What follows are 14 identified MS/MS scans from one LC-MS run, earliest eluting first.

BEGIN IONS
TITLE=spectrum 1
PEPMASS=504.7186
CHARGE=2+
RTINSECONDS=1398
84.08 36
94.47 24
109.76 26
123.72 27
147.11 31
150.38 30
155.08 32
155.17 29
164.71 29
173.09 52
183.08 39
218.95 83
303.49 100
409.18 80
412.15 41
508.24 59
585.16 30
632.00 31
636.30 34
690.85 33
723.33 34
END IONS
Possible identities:
- EAGDGAVTC[+58.0055]K, 0.90
Assignments:
* 84.08 = imm. K-NH3
* 147.11 = y1
* 173.09 = a2
* 183.08 = b2-H2O
* 409.18 = y3
* 412.15 = b5-H2O
* 508.24 = y4
* 636.30 = y6

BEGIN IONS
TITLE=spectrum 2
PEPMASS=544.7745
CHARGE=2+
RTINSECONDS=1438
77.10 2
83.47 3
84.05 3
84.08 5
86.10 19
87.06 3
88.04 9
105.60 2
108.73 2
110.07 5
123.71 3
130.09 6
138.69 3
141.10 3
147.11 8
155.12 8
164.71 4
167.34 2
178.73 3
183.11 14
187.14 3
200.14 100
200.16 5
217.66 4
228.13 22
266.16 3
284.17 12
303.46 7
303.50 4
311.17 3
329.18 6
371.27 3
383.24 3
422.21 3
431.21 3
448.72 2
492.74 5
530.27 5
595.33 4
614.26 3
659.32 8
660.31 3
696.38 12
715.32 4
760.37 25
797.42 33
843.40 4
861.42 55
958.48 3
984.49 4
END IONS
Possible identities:
- NLTTEM(ox)VHK, 0.99
Matched intensity: 73%
Assignments:
* 84.05 = imm. E-H2O
* 84.08 = imm. K-NH3
* 86.10 = imm. L/I
* 87.06 = a1
* 110.07 = imm. H
* 130.09 = y1-NH3
* 147.11 = y1
* 200.14 = a2
* 228.13 = b2
* 266.16 = y2-H2O
* 284.17 = y2
* 311.17 = b3-H2O
* 329.18 = b3
* 383.24 = y3
* 422.21 = y7-H2O++
* 431.21 = y7++
* 530.27 = y4
* 659.32 = y5
* 760.37 = y6
* 797.42 = y7-CH4SO
* 843.40 = y7-H2O
* 861.42 = y7

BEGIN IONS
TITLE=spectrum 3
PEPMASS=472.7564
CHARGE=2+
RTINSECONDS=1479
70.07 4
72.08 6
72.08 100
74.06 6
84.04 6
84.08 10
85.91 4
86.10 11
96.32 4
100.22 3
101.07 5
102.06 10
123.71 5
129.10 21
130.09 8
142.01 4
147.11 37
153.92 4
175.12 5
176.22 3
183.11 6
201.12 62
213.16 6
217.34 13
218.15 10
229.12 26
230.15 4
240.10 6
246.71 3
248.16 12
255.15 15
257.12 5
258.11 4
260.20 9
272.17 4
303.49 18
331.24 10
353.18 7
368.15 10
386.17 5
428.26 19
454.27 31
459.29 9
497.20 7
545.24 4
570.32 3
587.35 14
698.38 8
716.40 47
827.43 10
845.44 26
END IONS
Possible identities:
- VEEQQLAK, 0.99
Matched intensity: 70%
Assignments:
* 72.08 = imm. V
* 84.04 = imm. E-H2O
* 84.08 = imm. K-NH3
* 86.10 = imm. L/I
* 101.07 = imm. Q
* 102.06 = imm. E
* 129.10 = y1-H2O
* 130.09 = y1-NH3
* 147.11 = y1
* 201.12 = a2
* 218.15 = y2
* 229.12 = b2
* 230.15 = y4++
* 240.10 = internal EQ-H2O
* 257.12 = internal QQ
* 258.11 = internal EQ
* 331.24 = y3
* 368.15 = internal EQQ-H2O
* 386.17 = internal EQQ
* 459.29 = y4
* 570.32 = y5-NH3
* 587.35 = y5
* 698.38 = y6-H2O
* 716.40 = y6
* 827.43 = y7-H2O
* 845.44 = y7

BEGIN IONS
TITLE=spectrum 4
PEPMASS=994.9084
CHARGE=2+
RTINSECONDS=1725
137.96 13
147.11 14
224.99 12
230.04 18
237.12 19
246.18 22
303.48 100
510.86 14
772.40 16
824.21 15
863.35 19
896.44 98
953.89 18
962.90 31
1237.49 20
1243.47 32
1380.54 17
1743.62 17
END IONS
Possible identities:
- TYSGLSHSSSDDEM(ox)DDVK, 0.90
Matched intensity: 35%
Assignments:
* 147.11 = y1
* 237.12 = a2
* 246.18 = y2
* 962.90 = p-CH4SO++
* 1237.49 = b12
* 1243.47 = y11
* 1380.54 = y12
* 1743.62 = b16

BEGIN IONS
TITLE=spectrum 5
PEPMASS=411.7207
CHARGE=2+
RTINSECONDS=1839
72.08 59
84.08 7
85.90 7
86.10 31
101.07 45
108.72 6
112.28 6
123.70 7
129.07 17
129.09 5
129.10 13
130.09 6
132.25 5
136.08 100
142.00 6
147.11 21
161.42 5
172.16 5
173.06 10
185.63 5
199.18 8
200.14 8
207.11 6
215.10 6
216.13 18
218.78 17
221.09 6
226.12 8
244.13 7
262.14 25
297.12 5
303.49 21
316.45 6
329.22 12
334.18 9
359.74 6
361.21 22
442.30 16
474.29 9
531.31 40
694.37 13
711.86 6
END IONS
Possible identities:
- GAYGIVDK, 0.99
Matched intensity: 68%
Assignments:
* 72.08 = imm. V
* 84.08 = imm. K-NH3
* 86.10 = imm. L/I
* 101.07 = a2
* 129.07 = b2
* 129.10 = y1-H2O
* 130.09 = y1-NH3
* 136.08 = imm. Y
* 147.11 = y1
* 215.10 = internal VD
* 221.09 = internal YG
* 244.13 = y2-H2O
* 262.14 = y2
* 334.18 = internal YGI
* 361.21 = y3
* 474.29 = y4
* 531.31 = y5
* 694.37 = y6

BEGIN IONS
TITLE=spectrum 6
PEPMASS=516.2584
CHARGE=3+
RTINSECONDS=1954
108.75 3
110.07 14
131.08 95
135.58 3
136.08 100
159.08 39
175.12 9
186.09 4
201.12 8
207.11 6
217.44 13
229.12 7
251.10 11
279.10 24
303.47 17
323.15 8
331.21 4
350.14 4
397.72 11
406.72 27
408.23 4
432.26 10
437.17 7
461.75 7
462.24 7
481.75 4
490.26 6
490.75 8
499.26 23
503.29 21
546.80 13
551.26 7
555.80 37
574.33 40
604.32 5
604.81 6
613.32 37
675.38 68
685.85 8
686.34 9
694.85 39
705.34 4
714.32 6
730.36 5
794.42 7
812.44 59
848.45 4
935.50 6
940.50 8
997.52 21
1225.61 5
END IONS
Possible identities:
- SAYDLGQHTAATGVR, 0.99
Matched intensity: 90%
Assignments:
* 110.07 = imm. H
* 131.08 = a2
* 136.08 = imm. Y
* 159.08 = b2
* 175.12 = y1
* 186.09 = internal GQ
* 201.12 = internal DL-CO
* 229.12 = internal DL
* 251.10 = internal YD-CO
* 279.10 = internal YD
* 323.15 = internal GQH
* 331.21 = y3
* 350.14 = internal AYD
* 397.72 = y8-H2O++
* 406.72 = y8++
* 432.26 = y4
* 437.17 = b4
* 461.75 = y9-H2O++
* 462.24 = y9-NH3++
* 490.26 = y10-H2O++
* 490.75 = y10-NH3++
* 499.26 = y10++
* 503.29 = y5
* 546.80 = y11-H2O++
* 555.80 = y11++
* 574.33 = y6
* 604.32 = y12-H2O++
* 604.81 = y12-H2O++ 13C
* 613.32 = y12++
* 675.38 = y7
* 686.34 = y13-NH3++
* 694.85 = y13++
* 730.36 = y14++
* 794.42 = y8-H2O
* 812.44 = y8
* 940.50 = y9
* 997.52 = y10

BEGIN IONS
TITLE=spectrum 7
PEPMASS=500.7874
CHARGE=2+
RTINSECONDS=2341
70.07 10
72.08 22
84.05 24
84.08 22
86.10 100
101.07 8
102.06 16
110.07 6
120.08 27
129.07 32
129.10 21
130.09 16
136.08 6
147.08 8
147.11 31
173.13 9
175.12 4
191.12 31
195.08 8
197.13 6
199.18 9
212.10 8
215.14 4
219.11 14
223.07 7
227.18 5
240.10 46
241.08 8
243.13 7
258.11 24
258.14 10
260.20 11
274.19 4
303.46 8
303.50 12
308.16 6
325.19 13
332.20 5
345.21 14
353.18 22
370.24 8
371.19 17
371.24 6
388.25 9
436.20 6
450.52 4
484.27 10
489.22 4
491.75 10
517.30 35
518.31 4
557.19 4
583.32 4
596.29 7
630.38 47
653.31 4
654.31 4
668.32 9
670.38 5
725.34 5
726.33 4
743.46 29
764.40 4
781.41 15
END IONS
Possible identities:
- EQILEQIK, 0.99
Matched intensity: 60%
Assignments:
* 84.05 = imm. E-H2O
* 84.08 = imm. K-NH3
* 86.10 = imm. L/I
* 101.07 = imm. Q
* 102.06 = a1
* 129.10 = y1-H2O
* 130.09 = y1-NH3
* 147.11 = y1
* 199.18 = internal IL-CO
* 215.14 = internal LE-CO
* 227.18 = internal IL
* 240.10 = b2-H2O
* 241.08 = b2-NH3
* 243.13 = internal LE
* 258.11 = b2
* 260.20 = y2
* 353.18 = b3-H2O
* 370.24 = y3-H2O
* 371.19 = b3
* 388.25 = y3
* 484.27 = b4
* 517.30 = y4
* 596.29 = b5-NH3
* 630.38 = y5
* 743.46 = y6

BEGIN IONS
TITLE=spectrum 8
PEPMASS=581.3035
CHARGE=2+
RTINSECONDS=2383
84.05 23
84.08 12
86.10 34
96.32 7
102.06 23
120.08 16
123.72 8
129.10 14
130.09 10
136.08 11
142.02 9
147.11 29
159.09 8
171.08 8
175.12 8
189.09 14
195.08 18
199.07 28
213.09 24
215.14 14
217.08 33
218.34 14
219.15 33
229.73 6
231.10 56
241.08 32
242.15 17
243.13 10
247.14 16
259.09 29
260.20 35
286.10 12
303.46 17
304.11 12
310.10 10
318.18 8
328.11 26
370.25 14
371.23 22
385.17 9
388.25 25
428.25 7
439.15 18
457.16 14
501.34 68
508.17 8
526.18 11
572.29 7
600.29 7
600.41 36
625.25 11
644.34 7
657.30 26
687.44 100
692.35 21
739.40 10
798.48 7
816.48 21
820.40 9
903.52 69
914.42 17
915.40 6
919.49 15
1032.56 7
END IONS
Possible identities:
- EESESVLQLK, 0.99
Matched intensity: 66%
Assignments:
* 84.05 = imm. E-H2O
* 84.08 = imm. K-NH3
* 86.10 = imm. L/I
* 102.06 = a1
* 129.10 = y1-H2O
* 130.09 = y1-NH3
* 147.11 = y1
* 189.09 = internal ES-CO
* 199.07 = internal ES-H2O
* 217.08 = internal ES
* 231.10 = a2
* 241.08 = b2-H2O
* 242.15 = internal LQ
* 259.09 = b2
* 260.20 = y2
* 286.10 = internal SES-H2O
* 304.11 = internal SES
* 328.11 = b3-H2O
* 370.25 = y3-H2O
* 371.23 = y3-NH3
* 388.25 = y3
* 428.25 = internal SVLQ
* 457.16 = b4-H2O
* 501.34 = y4
* 600.41 = y5
* 687.44 = y6
* 816.48 = y7
* 903.52 = y8
* 1032.56 = y9

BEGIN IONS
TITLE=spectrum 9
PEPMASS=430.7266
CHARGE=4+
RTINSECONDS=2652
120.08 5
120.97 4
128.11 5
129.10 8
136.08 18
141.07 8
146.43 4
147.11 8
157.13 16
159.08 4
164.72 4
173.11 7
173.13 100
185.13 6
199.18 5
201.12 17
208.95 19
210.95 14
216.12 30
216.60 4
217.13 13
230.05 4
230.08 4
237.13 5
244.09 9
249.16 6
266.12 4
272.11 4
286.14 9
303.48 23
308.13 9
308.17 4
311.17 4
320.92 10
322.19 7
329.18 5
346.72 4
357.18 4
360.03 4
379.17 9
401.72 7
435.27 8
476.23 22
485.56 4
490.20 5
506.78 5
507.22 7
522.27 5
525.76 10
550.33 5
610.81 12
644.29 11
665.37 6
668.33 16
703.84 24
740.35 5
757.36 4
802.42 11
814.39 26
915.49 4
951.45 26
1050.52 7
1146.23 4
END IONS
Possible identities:
- SLIADGLVHGIHQAC[+58.0055]K, 0.90
Assignments:
* 129.10 = y1-H2O
* 147.11 = y1
* 157.13 = internal IA-CO
* 173.13 = a2
* 185.13 = internal IA
* 201.12 = b2
* 237.13 = internal VH
* 244.09 = internal ADG
* 266.12 = internal HQ
* 286.14 = internal DGL
* 308.13 = y2
* 357.18 = internal IADG
* 379.17 = y3
* 476.23 = y8++
* 490.20 = y4-NH3
* 507.22 = y4
* 525.76 = y9++
* 610.81 = y11++
* 644.29 = y5
* 668.33 = y12++
* 703.84 = y13++
* 740.35 = y6-NH3
* 757.36 = y6
* 814.39 = y7
* 951.45 = y8
* 1050.52 = y9

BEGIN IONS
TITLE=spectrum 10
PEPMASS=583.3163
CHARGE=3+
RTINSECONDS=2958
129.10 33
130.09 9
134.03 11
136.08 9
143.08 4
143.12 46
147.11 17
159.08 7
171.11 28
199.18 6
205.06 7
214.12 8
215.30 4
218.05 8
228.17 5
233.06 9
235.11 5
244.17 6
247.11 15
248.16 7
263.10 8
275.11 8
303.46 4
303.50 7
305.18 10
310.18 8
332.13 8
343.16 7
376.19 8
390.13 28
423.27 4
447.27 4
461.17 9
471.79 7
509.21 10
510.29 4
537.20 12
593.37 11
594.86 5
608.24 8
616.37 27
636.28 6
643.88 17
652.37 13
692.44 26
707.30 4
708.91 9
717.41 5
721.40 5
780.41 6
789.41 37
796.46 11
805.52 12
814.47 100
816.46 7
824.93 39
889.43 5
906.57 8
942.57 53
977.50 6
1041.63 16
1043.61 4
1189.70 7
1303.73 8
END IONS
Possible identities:
- VAC[+58.0055]LDFVKPTPTLGTK, 0.90
Assignments:
* 129.10 = y1-H2O
* 130.09 = y1-NH3
* 143.12 = a2
* 147.11 = y1
* 159.08 = internal GT
* 171.11 = b2
* 205.06 = internal AC[+58.0055]-CO
* 228.17 = internal VK
* 233.06 = internal AC[+58.0055]
* 235.11 = internal DF-CO
* 247.11 = internal C[+58.0055]L-CO
* 248.16 = y2
* 263.10 = internal DF
* 275.11 = internal C[+58.0055]L
* 305.18 = y3
* 332.13 = b3
* 376.19 = internal LDF
* 390.13 = internal C[+58.0055]LD
* 461.17 = internal AC[+58.0055]LD
* 471.79 = y9++
* 510.29 = internal PTPTL
* 537.20 = internal C[+58.0055]LDF
* 594.86 = y11++
* 616.37 = y6
* 652.37 = y12++
* 707.30 = b6
* 708.91 = y13++
* 717.41 = y7
* 780.41 = y14-H2O++
* 789.41 = y14++
* 796.46 = y8-H2O
* 814.47 = y8
* 824.93 = y15++
* 942.57 = y9
* 1041.63 = y10
* 1303.73 = y12

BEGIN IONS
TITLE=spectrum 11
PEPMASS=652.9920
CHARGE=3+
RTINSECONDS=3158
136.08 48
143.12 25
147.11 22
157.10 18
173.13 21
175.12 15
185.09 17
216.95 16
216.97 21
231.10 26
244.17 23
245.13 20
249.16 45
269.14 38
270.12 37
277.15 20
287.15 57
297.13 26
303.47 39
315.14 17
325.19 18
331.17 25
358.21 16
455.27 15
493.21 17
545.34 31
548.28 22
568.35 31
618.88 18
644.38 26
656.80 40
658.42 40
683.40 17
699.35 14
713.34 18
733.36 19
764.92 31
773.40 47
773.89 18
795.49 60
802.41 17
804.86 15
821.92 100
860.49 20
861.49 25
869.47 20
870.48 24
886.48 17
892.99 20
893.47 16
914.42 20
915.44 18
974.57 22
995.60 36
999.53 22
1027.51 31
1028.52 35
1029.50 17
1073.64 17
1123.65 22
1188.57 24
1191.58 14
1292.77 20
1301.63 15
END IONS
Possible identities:
- QWPPFLYDEHAQNLAK, 0.90
Matched intensity: 27%
Assignments:
* 136.08 = imm. Y
* 147.11 = y1
* 287.15 = a2
* 297.13 = b2-H2O
* 315.14 = b2
* 548.28 = y14+++
* 644.38 = y6
* 733.36 = internal PPFLYD
* 773.40 = y13++
* 804.86 = b13-H2O++
* 821.92 = y14++
* 915.44 = b7-NH3
* 1188.57 = y10
* 1301.63 = y11

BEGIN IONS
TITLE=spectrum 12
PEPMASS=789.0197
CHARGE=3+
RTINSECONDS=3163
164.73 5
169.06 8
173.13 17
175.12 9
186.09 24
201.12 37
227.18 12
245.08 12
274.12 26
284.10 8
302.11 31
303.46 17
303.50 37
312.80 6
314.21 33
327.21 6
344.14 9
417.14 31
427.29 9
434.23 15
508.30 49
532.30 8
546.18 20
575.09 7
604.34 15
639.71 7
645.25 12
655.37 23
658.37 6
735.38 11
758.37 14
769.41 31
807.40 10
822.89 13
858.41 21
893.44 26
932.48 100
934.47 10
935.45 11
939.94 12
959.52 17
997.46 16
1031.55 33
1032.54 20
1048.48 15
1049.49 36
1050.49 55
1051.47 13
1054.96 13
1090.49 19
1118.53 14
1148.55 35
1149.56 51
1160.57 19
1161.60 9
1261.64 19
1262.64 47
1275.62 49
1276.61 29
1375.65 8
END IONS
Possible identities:
- ANADDYAESFRDFQC[+58.0055]SQIVK, 0.90
Assignments:
* 169.06 = b2-NH3
* 186.09 = b2
* 735.38 = y6
* 758.37 = y12++
* 822.89 = y13++
* 858.41 = y14++
* 939.94 = y15++
* 997.46 = y16++
* 1054.96 = y17++
* 1090.49 = y18++

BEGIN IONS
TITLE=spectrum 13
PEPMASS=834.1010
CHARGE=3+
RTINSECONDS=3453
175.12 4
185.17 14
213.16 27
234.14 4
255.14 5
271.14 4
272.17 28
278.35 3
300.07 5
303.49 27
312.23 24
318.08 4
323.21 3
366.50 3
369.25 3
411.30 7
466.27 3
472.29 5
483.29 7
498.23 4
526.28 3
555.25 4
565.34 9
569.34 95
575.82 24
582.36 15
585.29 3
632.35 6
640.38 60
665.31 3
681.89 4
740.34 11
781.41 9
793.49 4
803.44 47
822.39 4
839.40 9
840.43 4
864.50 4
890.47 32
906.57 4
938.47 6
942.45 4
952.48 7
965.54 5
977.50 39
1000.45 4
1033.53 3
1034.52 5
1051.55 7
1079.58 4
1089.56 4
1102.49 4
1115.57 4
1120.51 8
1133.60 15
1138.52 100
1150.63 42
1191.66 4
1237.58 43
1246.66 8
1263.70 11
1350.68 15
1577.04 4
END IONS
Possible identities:
- VLVVGNPANTNALVC[+58.0055]SSYAPSIPR, 0.90
Assignments:
* 175.12 = y1
* 185.17 = a2
* 213.16 = b2
* 255.14 = y2-NH3
* 271.14 = internal VGN
* 272.17 = y2
* 312.23 = b3
* 369.25 = internal LVVG
* 411.30 = b4
* 472.29 = y4
* 498.23 = internal PANTN
* 565.34 = b6-NH3
* 569.34 = y5
* 582.36 = b6
* 640.38 = y6
* 803.44 = y7
* 864.50 = b9
* 890.47 = y8
* 965.54 = b10
* 977.50 = y9
* 1079.58 = b11
* 1120.51 = y10-H2O
* 1133.60 = b12-NH3
* 1138.52 = y10
* 1150.63 = b12
* 1237.58 = y11
* 1263.70 = b13
* 1350.68 = y12

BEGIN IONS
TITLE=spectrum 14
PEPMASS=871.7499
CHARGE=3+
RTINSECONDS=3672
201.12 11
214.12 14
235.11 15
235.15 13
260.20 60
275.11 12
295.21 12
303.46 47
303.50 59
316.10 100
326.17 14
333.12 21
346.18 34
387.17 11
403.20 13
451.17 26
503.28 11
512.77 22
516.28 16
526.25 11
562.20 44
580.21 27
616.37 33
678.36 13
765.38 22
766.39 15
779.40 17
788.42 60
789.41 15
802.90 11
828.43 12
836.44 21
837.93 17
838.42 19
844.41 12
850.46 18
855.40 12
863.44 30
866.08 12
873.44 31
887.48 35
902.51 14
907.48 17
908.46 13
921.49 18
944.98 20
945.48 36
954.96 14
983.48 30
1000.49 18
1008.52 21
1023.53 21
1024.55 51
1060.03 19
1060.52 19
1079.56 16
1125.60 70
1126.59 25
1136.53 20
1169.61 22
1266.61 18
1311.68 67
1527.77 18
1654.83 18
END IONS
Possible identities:
- QGM(ox)YTQYAETLWTHVGDIGADIK, 0.99
Matched intensity: 45%
Assignments:
* 235.11 = internal YA
* 260.20 = y2
* 316.10 = b3-NH3
* 333.12 = b3
* 503.28 = y5
* 512.77 = y10++
* 580.21 = b5-NH3
* 616.37 = y6
* 788.42 = y8
* 863.44 = y16++
* 866.08 = p-NH3+++
* 887.48 = y9
* 944.98 = y17++
* 945.48 = y17++ 13C
* 1000.49 = y18-NH3++
* 1024.55 = y10
* 1125.60 = y11
* 1311.68 = y12
* 1654.83 = y15

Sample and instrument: The sample is from Drosophila melanogaster. The study examines how synthetic foldamers that mimic double-stranded DNA affect the chromatin-bound proteome, with a focus on interference with the origin recognition complex. Drosophila cells were grown with 10 µM foldamer or without foldamer for 48 h, then separated into subcellular fractions for proteomic comparison. Sample details: material: cultured cells; medium: Schneider's Drosophila medium; time: 48 h. Enzymatic digestion was performed using trypsin. Instrument: Q Exactive HF (fragmentation by HCD).